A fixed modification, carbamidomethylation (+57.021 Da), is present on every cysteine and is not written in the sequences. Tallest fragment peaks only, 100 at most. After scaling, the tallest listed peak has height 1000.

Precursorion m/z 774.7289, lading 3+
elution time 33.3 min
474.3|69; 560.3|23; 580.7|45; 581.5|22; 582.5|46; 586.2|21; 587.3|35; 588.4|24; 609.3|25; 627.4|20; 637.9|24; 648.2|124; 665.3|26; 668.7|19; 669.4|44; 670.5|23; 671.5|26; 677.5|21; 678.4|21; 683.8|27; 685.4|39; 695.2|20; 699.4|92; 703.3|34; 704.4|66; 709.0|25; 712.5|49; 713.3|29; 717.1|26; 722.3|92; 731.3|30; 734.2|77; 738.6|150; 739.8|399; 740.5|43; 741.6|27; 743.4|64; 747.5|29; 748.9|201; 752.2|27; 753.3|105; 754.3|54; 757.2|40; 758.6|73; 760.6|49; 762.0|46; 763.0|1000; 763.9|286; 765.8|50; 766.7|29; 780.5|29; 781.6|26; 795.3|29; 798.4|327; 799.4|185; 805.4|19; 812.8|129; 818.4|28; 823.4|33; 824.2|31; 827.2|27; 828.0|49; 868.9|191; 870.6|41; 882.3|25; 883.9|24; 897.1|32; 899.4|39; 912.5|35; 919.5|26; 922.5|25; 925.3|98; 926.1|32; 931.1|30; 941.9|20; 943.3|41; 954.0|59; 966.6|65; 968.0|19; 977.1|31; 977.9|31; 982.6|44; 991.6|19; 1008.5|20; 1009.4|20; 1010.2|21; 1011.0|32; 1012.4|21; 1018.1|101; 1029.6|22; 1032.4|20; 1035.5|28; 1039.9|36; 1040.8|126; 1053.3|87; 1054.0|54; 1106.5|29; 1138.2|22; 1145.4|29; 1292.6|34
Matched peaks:
586.2  b5
648.2  y12²⁺
669.4  y6
670.5  y6 M+1
699.4  b6
763.0  y14²⁺
798.4  b7
799.4  b7 M+1
812.8  y15²⁺
868.9  y16²⁺
899.4  b8
925.3  y17²⁺
1040.8  y19²⁺
Possible peptides:
- IEDDILVTENGPEN[Deamidated]LSPQIPK: moderate, 70%
- IEDDILVTEN[Deamidated]GPENLSPQIPK: very low, 20%
The site of the modification is ambiguous.
Measured neutral mass: 2321.165 Da

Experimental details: The sample material stems from Eubacterium limosum. Digest: trypsin. Spectra were acquired on Orbitrap Fusion. The fragment scans are low resolution (about ±0.5 m/z).